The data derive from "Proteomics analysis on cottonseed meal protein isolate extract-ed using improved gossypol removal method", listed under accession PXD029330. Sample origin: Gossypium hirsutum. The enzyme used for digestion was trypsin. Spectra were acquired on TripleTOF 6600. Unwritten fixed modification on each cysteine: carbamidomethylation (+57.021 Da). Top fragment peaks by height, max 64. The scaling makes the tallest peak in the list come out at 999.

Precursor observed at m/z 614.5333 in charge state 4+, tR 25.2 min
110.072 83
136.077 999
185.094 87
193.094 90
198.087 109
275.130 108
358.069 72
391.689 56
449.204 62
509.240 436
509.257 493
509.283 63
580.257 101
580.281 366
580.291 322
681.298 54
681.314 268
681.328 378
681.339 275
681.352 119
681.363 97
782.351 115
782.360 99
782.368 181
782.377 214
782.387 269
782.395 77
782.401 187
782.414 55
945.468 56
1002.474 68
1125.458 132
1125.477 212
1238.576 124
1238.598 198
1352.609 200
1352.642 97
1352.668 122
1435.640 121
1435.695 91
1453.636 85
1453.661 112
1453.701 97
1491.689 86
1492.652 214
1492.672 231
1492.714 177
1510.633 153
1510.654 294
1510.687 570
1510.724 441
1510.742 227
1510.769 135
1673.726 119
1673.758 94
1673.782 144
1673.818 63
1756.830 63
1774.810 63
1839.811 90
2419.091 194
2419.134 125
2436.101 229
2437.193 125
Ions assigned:
509.240  y4+
580.281  y5+ +A
681.328  y6+ +T
782.377  y7+ +T
391.689  y7++
1002.474  y9+ +GY
275.130  b2+ +HH
449.204  b9++
1125.477  b13+
1238.576  b14+ +I
1352.609  b16+ +GG
1453.661  b17+ +T
1510.687  b18+ +G
1673.758  b19+ +Y
1774.810  b20+ +T
1435.640  b17-H2O+
1492.672  b18-H2O+
110.072  immonium H
136.077  immonium Y
Top hit: HHNATAGHAGGGGIGGTGYTTAGYNR (highly likely, 90%)
Theoretical neutral mass: 2454.1173 Da
Source protein: Late embryogenesis abundant protein D-113-like (LOC107891257, A0A1U8I5J0)
Position in protein: 60-85
Precursor neutral mass: 2454.104 Da
Residues the ladder does not order: N3-A9, G23-R26